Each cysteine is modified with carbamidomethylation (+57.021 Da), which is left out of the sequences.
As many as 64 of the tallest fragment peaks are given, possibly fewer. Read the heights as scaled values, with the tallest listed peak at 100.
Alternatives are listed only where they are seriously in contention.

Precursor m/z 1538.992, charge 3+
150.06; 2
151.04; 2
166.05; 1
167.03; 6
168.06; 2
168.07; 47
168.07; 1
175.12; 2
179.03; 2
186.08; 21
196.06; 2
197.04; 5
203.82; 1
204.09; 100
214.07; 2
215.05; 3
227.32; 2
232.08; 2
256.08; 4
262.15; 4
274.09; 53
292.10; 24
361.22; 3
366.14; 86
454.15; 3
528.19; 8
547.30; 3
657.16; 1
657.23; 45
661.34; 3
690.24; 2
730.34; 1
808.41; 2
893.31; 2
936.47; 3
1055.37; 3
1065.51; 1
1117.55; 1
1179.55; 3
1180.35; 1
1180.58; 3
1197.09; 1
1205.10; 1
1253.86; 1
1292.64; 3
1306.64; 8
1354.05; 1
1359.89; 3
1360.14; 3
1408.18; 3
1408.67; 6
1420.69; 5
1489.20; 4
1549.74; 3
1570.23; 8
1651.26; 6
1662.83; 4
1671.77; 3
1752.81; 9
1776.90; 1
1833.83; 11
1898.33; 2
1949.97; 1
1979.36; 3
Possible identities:
- MLN(HexNAc4Hex5NeuAc2)TSSLLEQLNEQFNWVSR picked at isotope +1 - good
Theoretical neutral mass: 4612.9519 Da
Share of listed intensity explained: 84%
Bonds covered: 14 of 19
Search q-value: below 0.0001
Neutral mass: 4613.954 Da (M+1 peak)
Order taken from the database: M1-T4, S5-L7
Identified fragments: y1 +R 175.12; y2 +S 262.15; y3 +V 361.22; y4 +W 547.30; y5 +N 661.34; y6 +F 808.41; y7 +Q 936.47; y8 +E 1065.51; y9 +N 1179.55; y10 +L 1292.64; y11 +Q 1420.69; y12 +E 1549.74; y13 +L 1662.83; y16 +SSL 1949.97; b10 1117.55; b7-NH3 730.34; HexNAc-2H2O oxonium 168.07; HexNAc-H2O oxonium 186.08; HexNAc oxonium 204.09; NeuAc-H2O oxonium 274.09; NeuAc oxonium 292.10; HexHexNAc oxonium 366.14; Hex2HexNAc oxonium 528.19; HexHexNAcNeuAc oxonium 657.23; Y0^2 1205.10; Y1^2 1306.64; Y2^2 1408.18; Y3^2 1489.20; Y4^2 1570.23; Y5^2 1651.26; Y2^2 iso1 1408.67

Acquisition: Experimental condition: material: plasma. The protein sample was treated with trypsin for digestion. Fragmentation mode: HCD.